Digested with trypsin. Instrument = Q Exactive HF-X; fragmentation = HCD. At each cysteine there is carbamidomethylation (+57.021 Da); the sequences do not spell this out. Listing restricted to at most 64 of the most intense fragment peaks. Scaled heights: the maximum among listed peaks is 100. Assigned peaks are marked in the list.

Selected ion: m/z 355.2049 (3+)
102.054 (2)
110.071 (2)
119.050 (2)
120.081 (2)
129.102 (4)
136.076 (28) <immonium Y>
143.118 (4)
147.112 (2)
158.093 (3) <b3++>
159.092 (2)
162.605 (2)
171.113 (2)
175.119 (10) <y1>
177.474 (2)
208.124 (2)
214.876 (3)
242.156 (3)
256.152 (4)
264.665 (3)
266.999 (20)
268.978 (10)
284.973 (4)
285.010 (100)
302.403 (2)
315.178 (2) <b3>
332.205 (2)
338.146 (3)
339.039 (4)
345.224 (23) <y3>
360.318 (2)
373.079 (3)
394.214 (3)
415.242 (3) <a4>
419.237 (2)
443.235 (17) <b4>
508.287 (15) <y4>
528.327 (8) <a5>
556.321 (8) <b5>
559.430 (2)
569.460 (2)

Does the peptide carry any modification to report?
None to report.

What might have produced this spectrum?
TRGQLYGLR - 99%

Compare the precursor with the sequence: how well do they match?
Compared with the calculated m/z (355.2051), the error amounts to -0.5 ppm.

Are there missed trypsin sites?
Total missed: 1 (after R2).

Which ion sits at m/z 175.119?
m/z 175.119 is assigned as y1, that is, the last residue (R), charge 1+.